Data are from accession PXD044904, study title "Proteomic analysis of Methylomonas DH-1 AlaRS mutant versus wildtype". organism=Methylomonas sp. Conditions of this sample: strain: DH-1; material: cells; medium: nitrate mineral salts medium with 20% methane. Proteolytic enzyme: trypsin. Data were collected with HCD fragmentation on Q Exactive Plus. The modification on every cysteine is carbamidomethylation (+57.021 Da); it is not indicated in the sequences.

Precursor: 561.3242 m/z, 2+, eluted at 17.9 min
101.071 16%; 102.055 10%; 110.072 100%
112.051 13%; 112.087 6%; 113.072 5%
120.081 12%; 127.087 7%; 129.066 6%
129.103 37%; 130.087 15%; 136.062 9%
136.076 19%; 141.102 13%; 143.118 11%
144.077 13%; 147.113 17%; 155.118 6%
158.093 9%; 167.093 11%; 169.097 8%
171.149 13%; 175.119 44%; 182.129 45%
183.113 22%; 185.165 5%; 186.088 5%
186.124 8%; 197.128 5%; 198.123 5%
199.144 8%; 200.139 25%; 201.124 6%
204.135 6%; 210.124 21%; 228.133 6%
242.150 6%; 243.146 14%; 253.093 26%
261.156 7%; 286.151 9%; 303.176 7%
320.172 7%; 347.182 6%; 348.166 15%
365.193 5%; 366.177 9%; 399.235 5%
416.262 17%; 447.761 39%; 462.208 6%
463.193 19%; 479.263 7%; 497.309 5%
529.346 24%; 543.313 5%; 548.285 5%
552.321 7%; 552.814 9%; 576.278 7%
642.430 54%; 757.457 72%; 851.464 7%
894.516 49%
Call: QVHDIILQR
How sure: almost certain
Next best: none
Modified residues: none; Formula: C49H84N16O14; Calculated monoisotopic mass: 1120.6353 Da; Error: -1.3 ppm; Measured neutral mass: 1120.634 Da; Residues the ladder does not order: Q1-V2
Peak assignments:
* 101.071 = a1
* 110.072 = imm. H
* 112.087 = imm. R-NH3
* 158.093 = y1-NH3
* 175.119 = y1
* 200.139 = a2
* 210.124 = b2-H2O
* 228.133 = b2
* 242.150 = LQ internal
* 253.093 = HD internal
* 286.151 = y2-NH3
* 303.176 = y2
* 347.182 = b3-H2O
* 348.166 = b3-NH3
* 365.193 = b3
* 366.177 = HDI internal
* 399.235 = y3-NH3
* 416.262 = y3
* 447.761 = y7++
* 462.208 = b4-H2O
* 463.193 = b4-NH3
* 479.263 = HDII internal
* 529.346 = y4
* 552.321 = parent-H2O++
* 552.814 = parent-NH3++
* 576.278 = b5-NH3
* 642.430 = y5
* 757.457 = y6
* 894.516 = y7